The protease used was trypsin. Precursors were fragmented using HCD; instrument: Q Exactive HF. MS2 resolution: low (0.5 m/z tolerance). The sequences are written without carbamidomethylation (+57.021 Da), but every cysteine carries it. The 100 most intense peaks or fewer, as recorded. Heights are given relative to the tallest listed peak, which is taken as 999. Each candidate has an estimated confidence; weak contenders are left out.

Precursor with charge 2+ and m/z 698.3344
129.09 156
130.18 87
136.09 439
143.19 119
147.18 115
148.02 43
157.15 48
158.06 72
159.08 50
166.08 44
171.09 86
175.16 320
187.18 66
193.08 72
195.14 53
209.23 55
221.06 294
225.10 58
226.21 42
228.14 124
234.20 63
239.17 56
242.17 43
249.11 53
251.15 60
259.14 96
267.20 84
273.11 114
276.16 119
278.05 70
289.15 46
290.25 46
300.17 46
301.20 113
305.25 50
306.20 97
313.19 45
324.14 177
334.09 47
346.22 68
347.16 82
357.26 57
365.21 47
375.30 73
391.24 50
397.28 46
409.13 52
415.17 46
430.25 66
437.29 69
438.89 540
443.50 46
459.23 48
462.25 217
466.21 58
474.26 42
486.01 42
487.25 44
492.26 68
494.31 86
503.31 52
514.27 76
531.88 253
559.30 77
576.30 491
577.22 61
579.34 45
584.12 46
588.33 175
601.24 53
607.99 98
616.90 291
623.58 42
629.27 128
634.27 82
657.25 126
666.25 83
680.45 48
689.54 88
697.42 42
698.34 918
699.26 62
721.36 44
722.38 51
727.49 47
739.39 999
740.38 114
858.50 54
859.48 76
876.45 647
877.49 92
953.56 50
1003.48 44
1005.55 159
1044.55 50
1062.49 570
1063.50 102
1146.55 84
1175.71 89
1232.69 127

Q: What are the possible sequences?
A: YGLGEHYNSVTR (prob. 99%)

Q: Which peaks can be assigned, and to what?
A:
157.15 y_1-H2O
158.06 y_1-NH3
175.16 y_1
193.08 a_2
221.06 b_2
259.14 y_2-NH3
276.16 y_2
306.20 a_3
334.09 b_3
357.26 y_3-H2O
375.30 y_3
391.24 b_4
438.89 y_7^2
462.25 y_4
492.26 a_5
494.31 y_8-H2O^2
531.88 y_9^2
559.30 y_5-NH3
576.30 y_5
577.22 y_5 iso1
588.33 y_10^2
607.99 y_11-H2O^2
616.90 y_11^2
629.27 a_6
657.25 b_6
689.54 precursor-H2O^2
721.36 y_6-H2O
722.38 y_6-NH3
739.39 y_6
740.38 y_6 iso1
858.50 y_7-H2O
859.48 y_7-NH3
876.45 y_7
877.49 y_7 iso1
1003.48 b_9-H2O
1005.55 y_8
1044.55 y_9-H2O
1062.49 y_9
1063.50 y_9 iso1
1175.71 y_10
1232.69 y_11

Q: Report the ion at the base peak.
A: m/z 739.39 is identified as y_6, representing the last 6 residues (YNSVTR), charge 1+.

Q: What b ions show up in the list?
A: b2, b3, b4 and b6.

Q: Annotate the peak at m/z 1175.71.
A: Peak at m/z 1175.71, assigned y_10: the last 10 residues (LGEHYNSVTR), charge 1+.